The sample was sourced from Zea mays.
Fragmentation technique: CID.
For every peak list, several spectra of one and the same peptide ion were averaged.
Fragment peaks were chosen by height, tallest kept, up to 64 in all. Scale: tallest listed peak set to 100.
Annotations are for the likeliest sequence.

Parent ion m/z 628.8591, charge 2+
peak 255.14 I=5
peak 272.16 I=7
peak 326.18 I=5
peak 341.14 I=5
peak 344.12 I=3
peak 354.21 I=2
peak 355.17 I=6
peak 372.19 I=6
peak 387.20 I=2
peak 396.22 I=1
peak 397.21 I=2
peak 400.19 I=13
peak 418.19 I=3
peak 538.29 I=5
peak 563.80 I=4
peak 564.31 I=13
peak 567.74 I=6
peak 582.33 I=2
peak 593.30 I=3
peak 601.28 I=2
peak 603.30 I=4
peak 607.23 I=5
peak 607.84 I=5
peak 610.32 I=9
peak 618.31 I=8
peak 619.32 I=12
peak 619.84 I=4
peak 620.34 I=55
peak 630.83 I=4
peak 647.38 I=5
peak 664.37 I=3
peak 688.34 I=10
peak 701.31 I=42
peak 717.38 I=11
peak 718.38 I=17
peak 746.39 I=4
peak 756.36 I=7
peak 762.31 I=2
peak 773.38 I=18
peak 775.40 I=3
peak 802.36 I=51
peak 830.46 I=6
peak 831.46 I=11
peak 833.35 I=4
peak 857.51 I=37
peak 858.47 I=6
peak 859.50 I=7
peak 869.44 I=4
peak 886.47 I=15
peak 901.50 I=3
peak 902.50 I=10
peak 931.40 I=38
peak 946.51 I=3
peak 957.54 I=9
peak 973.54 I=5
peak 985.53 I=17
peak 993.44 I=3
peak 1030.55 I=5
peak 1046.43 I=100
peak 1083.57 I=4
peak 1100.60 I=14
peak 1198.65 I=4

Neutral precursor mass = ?
The value is 1255.704 Da, the product of (m/z − 1.00728) and 2.

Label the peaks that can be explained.
620.34 prec-NH3(2+)
857.51 y7
773.38 b6
985.53 b8
886.47 b7
1100.60 y9
400.19 b3
610.32 b5
957.54 a8
756.36 b6-NH3
272.16 y2
858.47 a7
372.19 a3
255.14 y2-NH3
341.14 int. NEP
647.38 y5
619.84 prec-H2O(2+)
869.44 b7-NH3
1083.57 y9-NH3
593.30 b5-NH3
387.20 b6(2+)
354.21 y3-NH3
582.33 a5

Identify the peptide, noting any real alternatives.
RNEPLYLVPR (prob. 99%)

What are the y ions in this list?
y2, y5, y7 and y9.

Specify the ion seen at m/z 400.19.
m/z 400.19 is b3: the first 3 residues (RNE), charge 1+.